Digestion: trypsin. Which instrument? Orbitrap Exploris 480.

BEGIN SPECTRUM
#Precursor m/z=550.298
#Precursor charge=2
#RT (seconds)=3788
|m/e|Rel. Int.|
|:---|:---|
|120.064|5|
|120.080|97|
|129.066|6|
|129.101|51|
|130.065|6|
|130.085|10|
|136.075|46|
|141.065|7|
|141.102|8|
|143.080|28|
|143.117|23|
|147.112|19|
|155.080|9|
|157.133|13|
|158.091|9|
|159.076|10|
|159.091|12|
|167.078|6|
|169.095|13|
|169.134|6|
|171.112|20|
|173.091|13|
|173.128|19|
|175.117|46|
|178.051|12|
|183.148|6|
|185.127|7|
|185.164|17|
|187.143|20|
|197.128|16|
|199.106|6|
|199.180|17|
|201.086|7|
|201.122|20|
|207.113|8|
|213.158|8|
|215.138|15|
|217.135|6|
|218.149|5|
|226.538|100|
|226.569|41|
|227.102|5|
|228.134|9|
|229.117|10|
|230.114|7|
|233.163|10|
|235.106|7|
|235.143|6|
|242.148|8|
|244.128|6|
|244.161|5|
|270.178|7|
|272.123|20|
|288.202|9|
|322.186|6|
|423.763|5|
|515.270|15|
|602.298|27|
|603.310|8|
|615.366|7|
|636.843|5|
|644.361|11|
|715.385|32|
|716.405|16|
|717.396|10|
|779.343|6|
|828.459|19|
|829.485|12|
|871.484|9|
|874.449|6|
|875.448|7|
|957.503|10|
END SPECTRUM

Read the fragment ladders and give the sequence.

In neutral form, the 2+ precursor at m/z 550.298 has a mass of 1098.581 Da.

y-ion ladder, read starting at the C-terminus, from H2O plus a proton (19.018):
y1 175.117: +156.099 = R
y 515.270: +340.153 = a gap (residues unknown)
y 602.298: +87.028 = S
y 715.385: +113.087 = L/I
y 828.459: +113.074 = L/I
y 957.503: +129.044 = E
The gap from the last y ion to the whole peptide (MH+) is 142.09, which corresponds to tentatively A + A

With a proton (1.007) as the starting point, the b ladder from the N-terminus reads:
b2 143.080: +142.073 = tentatively A + A
b3 272.123: +129.043 = E

Together the steps give [142.073]ELLS[340.153]R, with each open stretch written as its mass. I and L are not distinguished.

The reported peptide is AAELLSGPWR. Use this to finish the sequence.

- AA: calculated 142.074, observed 142.073
- GPW: calculated 340.154, observed 340.153
Its calculated mass is 1098.582 Da, and the precursor gives 1098.581.

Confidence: 99%
Fragment assignments: y1 (175.117), y4 (515.270), y5 (602.298), y6 (715.385), y7 (828.459), y8 (957.503), b2 (143.080), b3 (272.123), y1-NH3 (158.091), a3 (244.128), immonium W (159.091)